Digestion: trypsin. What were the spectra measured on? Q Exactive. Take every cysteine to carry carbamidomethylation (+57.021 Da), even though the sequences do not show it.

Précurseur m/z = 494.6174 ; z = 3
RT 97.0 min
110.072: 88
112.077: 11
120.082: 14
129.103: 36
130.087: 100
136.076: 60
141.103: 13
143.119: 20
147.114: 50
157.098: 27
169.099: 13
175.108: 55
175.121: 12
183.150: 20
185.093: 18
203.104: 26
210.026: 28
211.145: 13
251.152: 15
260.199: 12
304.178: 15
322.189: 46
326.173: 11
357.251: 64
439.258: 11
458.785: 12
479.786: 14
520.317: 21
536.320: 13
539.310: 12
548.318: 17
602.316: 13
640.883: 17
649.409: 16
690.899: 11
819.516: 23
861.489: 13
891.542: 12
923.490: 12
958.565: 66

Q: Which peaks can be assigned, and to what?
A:
y1 +K	147.11
y2 +I	260.20
y3 +P	357.25
y4 +Y	520.32
y8	958.57
y8++	479.79
y9++ +H	548.32
y12++ +TAL	690.90
b2 +TT	203.10
y1-H2O	129.10
y1-NH3	130.09
y9-H2O++	539.31
b2-H2O	185.09
a2	175.11
internal-PI-CO	183.15
internal-PI	211.15
internal-LH	251.15
internal-ALH	322.19
internal-PDL	326.17
internal-PDLL	439.26
imm(H)	110.07
imm(Y)	136.08

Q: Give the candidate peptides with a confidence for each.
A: TTALHPDLLYPIK (0.99)

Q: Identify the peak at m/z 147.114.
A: Assignment for m/z 147.114: y1, i.e. the last residue (K), charge 1+.